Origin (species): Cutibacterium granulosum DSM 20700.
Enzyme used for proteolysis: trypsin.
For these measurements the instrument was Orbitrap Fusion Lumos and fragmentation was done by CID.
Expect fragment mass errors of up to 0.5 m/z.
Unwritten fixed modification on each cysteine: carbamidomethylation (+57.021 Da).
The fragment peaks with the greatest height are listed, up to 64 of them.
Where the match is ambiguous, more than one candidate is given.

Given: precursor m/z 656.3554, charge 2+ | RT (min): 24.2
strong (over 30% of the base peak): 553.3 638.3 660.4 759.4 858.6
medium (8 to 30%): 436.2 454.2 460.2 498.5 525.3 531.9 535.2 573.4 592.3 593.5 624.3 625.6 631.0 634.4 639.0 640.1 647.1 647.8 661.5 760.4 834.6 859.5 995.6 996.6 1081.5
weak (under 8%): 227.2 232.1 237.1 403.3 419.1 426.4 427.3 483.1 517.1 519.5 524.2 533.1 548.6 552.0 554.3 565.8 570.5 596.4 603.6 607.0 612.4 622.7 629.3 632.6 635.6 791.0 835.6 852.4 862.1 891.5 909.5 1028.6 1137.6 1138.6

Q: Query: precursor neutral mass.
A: By the relation M = (m/z − 1.00728) × 2, M is 1310.696 Da.

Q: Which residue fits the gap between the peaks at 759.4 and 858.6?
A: The distance between the peaks is 99.2, which fits the residue mass of valine (V), 99.1.

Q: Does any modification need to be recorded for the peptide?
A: None.

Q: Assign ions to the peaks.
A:
403.3 y(3)
460.2 y(4)
573.4 y(5)
660.4 y(6)
759.4 y(7)
858.6 y(8)
995.6 y(9)
498.5 y(9)++
592.3 y(11)++
454.2 b(5)
553.3 b(6)
852.4 b(9)
909.5 b(10)
1137.6 b(12)
436.2 b(5)-H2O
535.2 b(6)-H2O
634.4 b(7)-H2O
891.5 b(10)-H2O
426.4 a(5)
554.3 b(6) M+1
635.6 b(7)-H2O M+1
661.5 y(6) M+1
760.4 y(7) M+1
859.5 y(8) M+1

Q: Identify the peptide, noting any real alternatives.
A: GASTHVVSIGVER, 99%

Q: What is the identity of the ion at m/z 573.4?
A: The signal at m/z 573.4 is annotated y(5): the last 5 residues (IGVER), charge 1+.

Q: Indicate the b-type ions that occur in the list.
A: b5, b6, b9, b10 and b12.

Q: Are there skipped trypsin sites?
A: No.

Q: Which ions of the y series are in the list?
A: y3, y4, y5, y6, y7, y8, y9 and y11.